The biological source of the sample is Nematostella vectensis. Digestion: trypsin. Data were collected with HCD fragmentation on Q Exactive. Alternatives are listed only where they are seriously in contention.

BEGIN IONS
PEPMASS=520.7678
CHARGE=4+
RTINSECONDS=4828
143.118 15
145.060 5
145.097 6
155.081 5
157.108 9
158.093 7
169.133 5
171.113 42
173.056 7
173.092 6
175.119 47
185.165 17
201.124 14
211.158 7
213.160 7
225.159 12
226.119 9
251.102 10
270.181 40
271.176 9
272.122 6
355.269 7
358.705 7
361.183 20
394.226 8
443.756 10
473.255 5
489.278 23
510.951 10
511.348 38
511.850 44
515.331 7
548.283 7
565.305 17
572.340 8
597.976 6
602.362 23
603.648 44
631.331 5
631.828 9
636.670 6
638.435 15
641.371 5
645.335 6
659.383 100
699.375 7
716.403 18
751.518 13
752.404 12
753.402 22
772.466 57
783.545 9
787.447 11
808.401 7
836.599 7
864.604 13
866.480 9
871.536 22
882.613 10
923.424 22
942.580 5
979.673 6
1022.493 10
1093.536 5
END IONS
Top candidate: DGVDYIRPYDVANLKGER
Probability: 99%
Chemical formula: C91H142N26O30
Matched intensity: 31%
Bonds covered: 13 of 17
Protein's organism: Nematostella vectensis
Peak assignments: 175.119: y1 | 361.183: y3 | 489.278: y4 | 602.362: y5 | 716.403: y6 | 358.705: y6^2+ | 787.447: y7 | 394.226: y7^2+ | 443.756: y8^2+ | 631.331: y11^2+ | 473.255: y12^3+ | 510.951: y13^3+ | 565.305: y14^3+ | 603.648: y15^3+ | 636.670: y16^3+ | 173.056: b2 | 272.122: b3 | 157.108: y1-H2O | 158.093: y1-NH3 | 699.375: y6-NH3 | 145.060: a2 | 548.283: internal-DYIR
Further peaks fit a co-eluting peptide: VAVIGSGLIGR [z=2] - 171.113: b2 | 270.181: b3 | 515.331: y5 | 659.383: y7 | 772.466: y8 | 871.536: y9